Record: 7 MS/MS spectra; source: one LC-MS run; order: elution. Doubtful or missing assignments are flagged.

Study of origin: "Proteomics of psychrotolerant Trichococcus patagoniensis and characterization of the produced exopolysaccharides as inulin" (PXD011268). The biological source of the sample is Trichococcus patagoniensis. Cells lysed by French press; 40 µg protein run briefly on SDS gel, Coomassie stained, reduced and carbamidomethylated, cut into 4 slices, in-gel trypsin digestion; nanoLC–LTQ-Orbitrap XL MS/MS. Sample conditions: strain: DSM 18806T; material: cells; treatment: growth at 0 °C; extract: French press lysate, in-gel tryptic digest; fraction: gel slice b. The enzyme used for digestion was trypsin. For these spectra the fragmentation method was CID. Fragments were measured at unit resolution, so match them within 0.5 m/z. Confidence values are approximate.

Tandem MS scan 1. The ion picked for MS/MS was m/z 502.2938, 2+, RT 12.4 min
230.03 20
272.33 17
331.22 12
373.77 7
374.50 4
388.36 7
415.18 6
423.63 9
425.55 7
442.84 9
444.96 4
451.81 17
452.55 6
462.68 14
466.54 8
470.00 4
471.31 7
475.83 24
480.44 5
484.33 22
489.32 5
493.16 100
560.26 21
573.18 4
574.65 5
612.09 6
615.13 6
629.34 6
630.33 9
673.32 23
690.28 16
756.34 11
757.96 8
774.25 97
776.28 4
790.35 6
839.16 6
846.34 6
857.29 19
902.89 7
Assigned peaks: prec-H2O++ at 493.16 | y7 at 774.25 | y6 at 673.32 | y5 at 560.26 | b2 at 230.03 | b8 at 857.29 | y8++ at 451.81 | b3 at 331.22 | y7-H2O at 756.34 | b6 at 630.33 | y8-H2O++ at 442.84 | y4-H2O at 471.31 | b6-H2O at 612.09 | y4 at 489.32
Likeliest peptide: TQTLADKVK [99%]

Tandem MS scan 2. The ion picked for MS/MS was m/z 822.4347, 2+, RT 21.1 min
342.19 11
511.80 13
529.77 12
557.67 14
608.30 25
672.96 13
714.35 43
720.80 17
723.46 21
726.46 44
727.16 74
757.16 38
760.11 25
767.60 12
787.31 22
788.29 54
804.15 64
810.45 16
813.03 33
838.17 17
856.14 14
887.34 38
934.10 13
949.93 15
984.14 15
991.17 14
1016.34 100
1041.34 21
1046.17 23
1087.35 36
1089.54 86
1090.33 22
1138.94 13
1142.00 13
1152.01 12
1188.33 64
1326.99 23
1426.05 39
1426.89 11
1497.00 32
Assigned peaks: y9 at 1016.34 | y11 at 1188.33 | y7 at 788.29 | y13-H2O++ at 714.35 | b7 at 757.16 | y8 at 887.34 | y10 at 1087.35 | prec-H2O++ at 813.03 | y13++ at 723.46 | b8-H2O at 838.17 | b8 at 856.14
Likeliest peptide: VVQETAEVQEDVVAK [99%]

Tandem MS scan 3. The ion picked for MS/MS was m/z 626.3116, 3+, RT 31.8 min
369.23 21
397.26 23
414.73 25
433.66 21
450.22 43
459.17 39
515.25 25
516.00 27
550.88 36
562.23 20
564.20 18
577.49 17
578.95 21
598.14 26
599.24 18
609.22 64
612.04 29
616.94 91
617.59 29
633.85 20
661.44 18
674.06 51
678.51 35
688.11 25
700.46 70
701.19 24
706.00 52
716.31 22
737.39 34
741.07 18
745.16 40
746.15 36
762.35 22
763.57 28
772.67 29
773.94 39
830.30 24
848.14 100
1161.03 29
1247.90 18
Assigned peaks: b8 at 848.14 | y6 at 616.94 | b13++ at 674.06 | b15++ at 745.16 | y4 at 459.17 | y11++ at 550.88 | y15++ at 772.67 | y10++ at 515.25 | y16++ or b8-H2O at 830.30 | y7 at 716.31 | b5 at 562.23
Likeliest peptide: AFDPMTNAPSEVSAAQLK [90%]

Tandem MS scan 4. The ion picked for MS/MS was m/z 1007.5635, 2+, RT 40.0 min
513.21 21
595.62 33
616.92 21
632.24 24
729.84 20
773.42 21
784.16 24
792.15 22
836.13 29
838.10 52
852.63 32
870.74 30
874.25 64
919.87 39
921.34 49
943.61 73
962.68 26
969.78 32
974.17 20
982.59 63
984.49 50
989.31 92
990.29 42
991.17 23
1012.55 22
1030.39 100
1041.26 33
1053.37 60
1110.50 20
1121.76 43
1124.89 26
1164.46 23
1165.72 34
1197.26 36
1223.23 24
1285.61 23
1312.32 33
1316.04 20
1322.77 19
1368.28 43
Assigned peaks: y10 at 1030.39 | y8 at 874.25 | b10 at 984.49 | b11 at 1041.26 | b8 at 784.16 | y7 at 773.42
Likeliest peptide: IAAQAVVMSIGVTPETSLAR [90%]

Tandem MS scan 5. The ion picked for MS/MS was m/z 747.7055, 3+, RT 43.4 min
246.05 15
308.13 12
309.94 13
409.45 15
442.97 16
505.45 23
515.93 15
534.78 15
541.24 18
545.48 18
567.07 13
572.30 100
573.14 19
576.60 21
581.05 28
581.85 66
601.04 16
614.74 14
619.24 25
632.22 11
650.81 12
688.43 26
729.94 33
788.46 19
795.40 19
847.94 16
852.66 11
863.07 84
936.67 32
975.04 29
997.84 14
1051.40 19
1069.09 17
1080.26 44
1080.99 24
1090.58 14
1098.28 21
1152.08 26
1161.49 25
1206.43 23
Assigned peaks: b13-H2O++ at 572.30 | y10++ at 576.60 | b18++ at 847.94 | b12 at 1090.58 | b20++ at 997.84 | y5++ at 309.94 | y7 at 852.66
Likeliest peptide: ANSGHPGLPMGAAPMAYALWTK [90%]

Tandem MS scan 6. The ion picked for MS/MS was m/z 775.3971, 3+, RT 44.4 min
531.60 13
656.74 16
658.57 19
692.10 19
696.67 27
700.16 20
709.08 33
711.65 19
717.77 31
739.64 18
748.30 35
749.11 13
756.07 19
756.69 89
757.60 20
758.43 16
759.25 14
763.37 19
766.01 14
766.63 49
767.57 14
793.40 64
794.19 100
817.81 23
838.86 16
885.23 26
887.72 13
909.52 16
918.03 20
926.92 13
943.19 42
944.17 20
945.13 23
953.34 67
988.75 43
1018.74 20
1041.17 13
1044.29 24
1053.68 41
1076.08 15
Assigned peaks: y8 or b16++ at 794.19 | y21++ at 1053.68 | b19-H2O++ at 945.13 | y16++ at 817.81 | b18-H2O++ at 909.52 | b15++ at 766.01 | y18++ at 926.92
Likeliest peptide: AM(ox)PGVAFTDPELATIGFTAAEAK [60%] / anything else [40%]

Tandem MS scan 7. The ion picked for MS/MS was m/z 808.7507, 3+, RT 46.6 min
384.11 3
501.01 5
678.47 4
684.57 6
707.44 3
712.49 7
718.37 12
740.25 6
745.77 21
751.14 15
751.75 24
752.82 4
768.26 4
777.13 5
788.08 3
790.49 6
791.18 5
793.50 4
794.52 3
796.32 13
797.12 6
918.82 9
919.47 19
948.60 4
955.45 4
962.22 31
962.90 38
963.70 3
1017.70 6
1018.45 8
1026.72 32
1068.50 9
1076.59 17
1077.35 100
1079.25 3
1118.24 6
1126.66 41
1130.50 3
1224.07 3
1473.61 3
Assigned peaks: y19++ at 1077.35 | y20++ at 1126.66 | y17++ at 962.90 | y18++ at 1026.72 | y20+++ at 751.75 | y16++ at 919.47 | y14-H2O++ or y14-NH3++ at 796.32 | y19+++ at 718.37 | y19-NH3++ or y19-H2O++ at 1068.50 | y13++ at 740.25 | b14-NH3 at 1473.61
Likeliest peptide: TAVTQSDLEESVETVIAGYQRK [90%]